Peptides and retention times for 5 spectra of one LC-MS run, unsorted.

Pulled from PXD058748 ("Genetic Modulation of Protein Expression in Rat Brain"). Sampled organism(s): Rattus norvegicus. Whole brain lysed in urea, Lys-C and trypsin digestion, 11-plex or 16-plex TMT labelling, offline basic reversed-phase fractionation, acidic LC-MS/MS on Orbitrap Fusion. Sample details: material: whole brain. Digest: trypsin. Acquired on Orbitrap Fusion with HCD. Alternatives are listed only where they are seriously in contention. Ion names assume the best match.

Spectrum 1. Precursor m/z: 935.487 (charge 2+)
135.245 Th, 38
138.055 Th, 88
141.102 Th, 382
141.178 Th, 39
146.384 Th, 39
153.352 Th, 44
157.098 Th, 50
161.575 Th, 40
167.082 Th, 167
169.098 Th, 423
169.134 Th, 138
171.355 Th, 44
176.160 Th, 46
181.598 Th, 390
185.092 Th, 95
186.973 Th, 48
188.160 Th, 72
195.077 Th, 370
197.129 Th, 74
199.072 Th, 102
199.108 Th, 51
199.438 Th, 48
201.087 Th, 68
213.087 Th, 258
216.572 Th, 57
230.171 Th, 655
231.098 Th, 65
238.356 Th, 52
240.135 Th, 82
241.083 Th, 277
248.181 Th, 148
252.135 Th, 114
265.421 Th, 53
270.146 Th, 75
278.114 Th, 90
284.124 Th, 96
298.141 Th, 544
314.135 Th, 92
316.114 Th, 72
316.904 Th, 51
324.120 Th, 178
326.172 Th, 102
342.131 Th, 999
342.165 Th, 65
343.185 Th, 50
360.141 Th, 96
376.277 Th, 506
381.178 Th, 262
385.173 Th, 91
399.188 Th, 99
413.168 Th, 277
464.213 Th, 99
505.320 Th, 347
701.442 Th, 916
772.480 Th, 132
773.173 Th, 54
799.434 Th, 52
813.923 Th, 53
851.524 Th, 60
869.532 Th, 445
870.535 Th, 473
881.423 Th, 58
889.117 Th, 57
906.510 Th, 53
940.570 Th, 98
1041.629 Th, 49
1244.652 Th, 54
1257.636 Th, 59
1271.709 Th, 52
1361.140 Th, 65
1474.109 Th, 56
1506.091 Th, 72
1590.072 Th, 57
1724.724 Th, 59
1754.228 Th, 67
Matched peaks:
376.277 y1 +K(+229.16)
505.320 y2 +E
701.442 y4 +PV
772.480 y5 +A
869.532 y6 +P
940.570 y7 +A
1271.709 y10 +ETT
360.141 b3 +(+42.01)-SET
851.524 y6-H2O
241.083 b2-H2O
342.131 b3-H2O
413.168 b4-H2O
231.098 a2
240.135 int(APA)
252.135 int(TAP-H2O)
270.146 int(TAP)
298.141 int(PAE)
326.172 int(PVE)
399.188 int(ETAP)
230.171 whole tag
870.535 y6 iso1
Best match: (+42.01)-SETAPAETTAPAPVEK(+229.16) [99%]
RT (min): 27.0

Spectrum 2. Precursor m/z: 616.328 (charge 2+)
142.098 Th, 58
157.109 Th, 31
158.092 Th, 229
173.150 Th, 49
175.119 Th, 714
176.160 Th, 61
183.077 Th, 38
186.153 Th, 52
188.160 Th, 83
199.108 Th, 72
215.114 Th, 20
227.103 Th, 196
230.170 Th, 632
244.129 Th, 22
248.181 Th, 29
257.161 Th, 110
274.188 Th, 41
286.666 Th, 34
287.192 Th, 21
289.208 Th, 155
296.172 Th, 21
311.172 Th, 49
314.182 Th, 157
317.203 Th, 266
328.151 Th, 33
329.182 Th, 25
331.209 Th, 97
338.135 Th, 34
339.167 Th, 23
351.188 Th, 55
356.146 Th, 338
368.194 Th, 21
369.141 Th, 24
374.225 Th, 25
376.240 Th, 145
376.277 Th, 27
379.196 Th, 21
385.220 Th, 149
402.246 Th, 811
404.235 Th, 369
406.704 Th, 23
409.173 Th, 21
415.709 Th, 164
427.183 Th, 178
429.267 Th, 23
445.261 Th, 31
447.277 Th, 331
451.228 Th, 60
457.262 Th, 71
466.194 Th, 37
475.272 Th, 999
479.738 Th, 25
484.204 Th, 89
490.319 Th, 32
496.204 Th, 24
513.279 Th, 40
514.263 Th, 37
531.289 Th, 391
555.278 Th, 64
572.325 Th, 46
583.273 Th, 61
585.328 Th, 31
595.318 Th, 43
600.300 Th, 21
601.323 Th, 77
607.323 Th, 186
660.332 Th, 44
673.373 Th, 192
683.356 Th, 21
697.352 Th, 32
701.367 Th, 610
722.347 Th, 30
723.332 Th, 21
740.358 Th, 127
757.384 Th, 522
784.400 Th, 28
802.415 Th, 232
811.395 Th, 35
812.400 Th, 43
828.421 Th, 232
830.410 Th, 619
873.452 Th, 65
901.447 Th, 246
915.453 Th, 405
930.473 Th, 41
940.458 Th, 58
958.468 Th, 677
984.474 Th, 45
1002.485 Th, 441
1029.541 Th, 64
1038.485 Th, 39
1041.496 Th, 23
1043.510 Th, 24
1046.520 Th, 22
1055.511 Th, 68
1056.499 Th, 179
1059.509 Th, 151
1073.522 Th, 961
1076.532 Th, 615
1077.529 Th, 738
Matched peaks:
175.119 y1 +R
274.188 y2 +V
331.209 y3 +G
402.246 y4 +A
531.289 y5 +E
660.332 y6 +E
757.384 y7 +P
379.196 y7++
828.421 y8 +A
915.453 y9 +S
317.203 b1 +(+229.16)-S
404.235 b2 +S
475.272 b3 +A
572.325 b4 +P
701.367 b5 +E
830.410 b6 +E
901.447 b7 +A
958.468 b8 +G
157.109 y1-H2O
158.092 y1-NH3
257.161 y2-NH3
314.182 y3-NH3
385.220 y4-NH3
513.279 y5-H2O
514.263 y5-NH3
740.358 y7-NH3
811.395 y8-NH3
457.262 b3-H2O
683.356 b5-H2O
812.400 b6-H2O
940.458 b8-H2O
289.208 a1
376.240 a2
447.277 a3
673.373 a5
802.415 a6
873.452 a7
930.473 a8
607.323 prec-H2O++
199.108 int(PE-CO)
227.103 int(PE)
338.135 int(PEE-H2O)
356.146 int(PEE)
427.183 int(APEE)
484.204 int(PEEAG)
583.273 int(PEEAGV)
230.170 whole tag
Best match: (+229.16)-SSAPEEAGVR [99%]
RT (min): 12.5

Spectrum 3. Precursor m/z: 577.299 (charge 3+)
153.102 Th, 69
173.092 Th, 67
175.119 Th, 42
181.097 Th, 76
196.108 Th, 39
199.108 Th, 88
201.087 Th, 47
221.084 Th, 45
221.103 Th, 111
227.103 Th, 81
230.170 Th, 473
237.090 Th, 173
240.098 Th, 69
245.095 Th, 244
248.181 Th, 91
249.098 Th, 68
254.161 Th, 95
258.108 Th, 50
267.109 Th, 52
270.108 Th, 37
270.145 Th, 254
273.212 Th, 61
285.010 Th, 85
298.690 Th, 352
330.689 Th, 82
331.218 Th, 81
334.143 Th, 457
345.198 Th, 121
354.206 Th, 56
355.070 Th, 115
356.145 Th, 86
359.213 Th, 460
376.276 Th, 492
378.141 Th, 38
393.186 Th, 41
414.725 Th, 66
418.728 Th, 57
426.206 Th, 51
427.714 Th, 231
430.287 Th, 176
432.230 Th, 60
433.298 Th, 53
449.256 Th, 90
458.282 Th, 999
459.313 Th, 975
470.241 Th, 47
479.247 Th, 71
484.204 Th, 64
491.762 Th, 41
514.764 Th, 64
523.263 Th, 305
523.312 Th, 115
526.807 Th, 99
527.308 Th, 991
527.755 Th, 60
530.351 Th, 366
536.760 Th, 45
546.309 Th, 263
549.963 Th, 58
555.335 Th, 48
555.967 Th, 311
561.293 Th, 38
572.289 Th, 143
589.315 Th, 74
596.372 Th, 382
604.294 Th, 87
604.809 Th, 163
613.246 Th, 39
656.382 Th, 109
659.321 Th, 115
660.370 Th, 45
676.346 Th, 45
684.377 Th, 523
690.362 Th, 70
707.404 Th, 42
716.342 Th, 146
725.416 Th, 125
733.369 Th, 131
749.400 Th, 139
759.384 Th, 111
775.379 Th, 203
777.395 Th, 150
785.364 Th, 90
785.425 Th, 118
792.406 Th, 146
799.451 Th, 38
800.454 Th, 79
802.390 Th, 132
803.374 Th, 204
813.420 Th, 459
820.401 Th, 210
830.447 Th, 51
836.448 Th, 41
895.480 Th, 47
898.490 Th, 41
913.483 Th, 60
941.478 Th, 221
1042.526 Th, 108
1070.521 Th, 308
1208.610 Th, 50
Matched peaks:
376.276 y1 +K(+229.16)
523.312 y2 +M(+15.99)
660.370 y3 +H
330.689 y3++
359.213 b1 +(+229.16)-E
458.282 b2 +V
555.335 b3 +P
684.377 b4 +E
813.420 b5 +E
941.478 b6 +Q
1070.521 b7 +E
604.294 b8++ +H
459.313 y2-CH4SO
596.372 y3-CH4SO
298.690 y3-CH4SO++
725.416 y4-CH4SO
1208.610 y8-CH4SO
331.218 a1
430.287 a2
656.382 a4
785.425 a5
913.483 a6
1042.526 a7
555.967 prec-CH4SO+++
356.145 int(PEE)
484.204 int(PEEQ)
613.246 int(PEEQE)
230.170 whole tag
Best match: (+229.16)-EVPEEQEHM(+15.99)K(+229.16) [99%]
RT (min): 14.0

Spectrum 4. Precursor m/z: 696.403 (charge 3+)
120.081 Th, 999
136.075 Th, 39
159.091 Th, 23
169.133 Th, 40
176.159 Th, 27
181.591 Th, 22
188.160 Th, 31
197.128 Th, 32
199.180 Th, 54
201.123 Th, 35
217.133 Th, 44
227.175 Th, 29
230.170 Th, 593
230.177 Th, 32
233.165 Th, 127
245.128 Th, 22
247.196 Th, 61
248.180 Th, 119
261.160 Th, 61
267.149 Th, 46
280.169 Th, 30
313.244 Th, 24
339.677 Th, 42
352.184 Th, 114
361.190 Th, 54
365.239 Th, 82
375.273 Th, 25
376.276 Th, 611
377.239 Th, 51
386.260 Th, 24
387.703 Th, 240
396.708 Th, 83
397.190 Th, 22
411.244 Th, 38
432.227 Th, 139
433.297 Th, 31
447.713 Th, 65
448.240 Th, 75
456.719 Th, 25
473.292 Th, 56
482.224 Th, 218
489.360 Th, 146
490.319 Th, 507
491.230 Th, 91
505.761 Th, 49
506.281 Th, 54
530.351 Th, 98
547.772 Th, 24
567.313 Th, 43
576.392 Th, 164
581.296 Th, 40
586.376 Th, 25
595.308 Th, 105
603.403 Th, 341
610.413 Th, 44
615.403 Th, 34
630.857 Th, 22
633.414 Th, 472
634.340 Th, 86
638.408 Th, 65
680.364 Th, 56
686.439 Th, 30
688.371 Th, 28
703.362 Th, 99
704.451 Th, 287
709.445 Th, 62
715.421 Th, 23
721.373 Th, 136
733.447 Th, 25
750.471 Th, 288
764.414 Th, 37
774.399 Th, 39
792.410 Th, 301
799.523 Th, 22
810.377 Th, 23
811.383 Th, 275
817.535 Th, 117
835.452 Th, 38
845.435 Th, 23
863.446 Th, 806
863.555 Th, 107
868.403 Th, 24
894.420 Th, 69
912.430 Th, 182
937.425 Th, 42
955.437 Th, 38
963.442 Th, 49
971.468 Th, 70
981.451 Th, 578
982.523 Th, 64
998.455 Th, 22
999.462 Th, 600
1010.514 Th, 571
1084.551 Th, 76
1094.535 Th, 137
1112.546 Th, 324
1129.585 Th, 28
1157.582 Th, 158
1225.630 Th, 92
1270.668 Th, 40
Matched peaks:
376.276 y1 +K(+229.16)
489.360 y2 +L
576.392 y3 +S
633.414 y4 +G
704.451 y5 +A
817.535 y6 +L
377.239 b1 +(+229.16)-F
506.281 b2 +E
634.340 b3 +Q
721.373 b4 +S
792.410 b5 +A
863.446 b6 +A
1010.514 b7 +F
1157.582 b8 +F
1270.668 b9 +L
615.403 y4-H2O
686.439 y5-H2O
799.523 y6-H2O
703.362 b4-H2O
774.399 b5-H2O
845.435 b6-H2O
764.414 a5
835.452 a6
982.523 a7
1129.585 a8
199.180 int(LL-CO)
201.123 int(SL)
227.175 int(LL)
233.165 int(FL-CO)
261.160 int(FL)
120.081 imm(F)
230.170 whole tag
Best match: (+229.16)-FEQSAAFFLLAGSLK(+229.16) [99%]
RT (min): 64.0

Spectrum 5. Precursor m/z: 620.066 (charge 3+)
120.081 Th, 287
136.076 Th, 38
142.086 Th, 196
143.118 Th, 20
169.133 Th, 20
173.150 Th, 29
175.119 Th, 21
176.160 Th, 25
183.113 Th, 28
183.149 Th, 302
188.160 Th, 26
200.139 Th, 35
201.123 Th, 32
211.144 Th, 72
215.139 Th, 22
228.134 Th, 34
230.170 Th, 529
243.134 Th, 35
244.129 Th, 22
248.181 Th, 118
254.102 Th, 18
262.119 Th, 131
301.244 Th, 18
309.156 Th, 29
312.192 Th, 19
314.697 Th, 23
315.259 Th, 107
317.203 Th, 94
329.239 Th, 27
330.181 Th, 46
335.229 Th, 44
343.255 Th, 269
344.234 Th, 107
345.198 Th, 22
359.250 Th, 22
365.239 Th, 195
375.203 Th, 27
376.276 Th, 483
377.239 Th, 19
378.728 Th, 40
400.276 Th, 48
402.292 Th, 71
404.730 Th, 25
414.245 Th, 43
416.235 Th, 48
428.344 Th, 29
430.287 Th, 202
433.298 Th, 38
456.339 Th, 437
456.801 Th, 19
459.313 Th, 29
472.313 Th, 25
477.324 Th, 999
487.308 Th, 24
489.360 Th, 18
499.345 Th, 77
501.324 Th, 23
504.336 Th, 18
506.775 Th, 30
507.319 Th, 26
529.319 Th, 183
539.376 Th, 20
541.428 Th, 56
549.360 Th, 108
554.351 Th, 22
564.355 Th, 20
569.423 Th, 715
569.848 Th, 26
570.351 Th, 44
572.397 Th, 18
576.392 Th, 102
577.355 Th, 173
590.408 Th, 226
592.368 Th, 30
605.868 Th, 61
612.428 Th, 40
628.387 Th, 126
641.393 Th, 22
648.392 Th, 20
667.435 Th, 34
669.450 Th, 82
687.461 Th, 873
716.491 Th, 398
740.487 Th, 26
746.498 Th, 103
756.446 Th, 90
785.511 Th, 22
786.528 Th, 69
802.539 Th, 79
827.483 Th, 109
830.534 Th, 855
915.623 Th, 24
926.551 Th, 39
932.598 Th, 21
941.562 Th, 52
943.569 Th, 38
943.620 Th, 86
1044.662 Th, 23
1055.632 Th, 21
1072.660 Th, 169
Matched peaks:
376.276 y1 +K(+229.16)
477.324 y2 +T
590.408 y3 +I
687.461 y4 +P
344.234 y4++
786.528 y5 +V
343.255 b1 +(+229.16)-I
456.339 b2 +L
569.423 b3 +I
716.491 b4 +F
830.534 b5 +N
943.620 b6 +I
1072.660 b7 +E
359.250 y1-NH3
459.313 y2-H2O
572.397 y3-H2O
669.450 y4-H2O
335.229 y4-H2O++
1055.632 b7-NH3
315.259 a1
428.344 a2
541.428 a3
802.539 a5
915.623 a6
1044.662 a7
183.149 int(PI-CO)
200.139 int(NI-CO)
211.144 int(PI)
215.139 int(IT)
228.134 int(NI)
243.134 int(IE)
262.119 int(FN)
312.192 int(PIT)
375.203 int(IFN)
120.081 imm(F)
230.170 whole tag
Best match: (+229.16)-ILIFNIEVPITK(+229.16) [99%]
RT (min): 63.5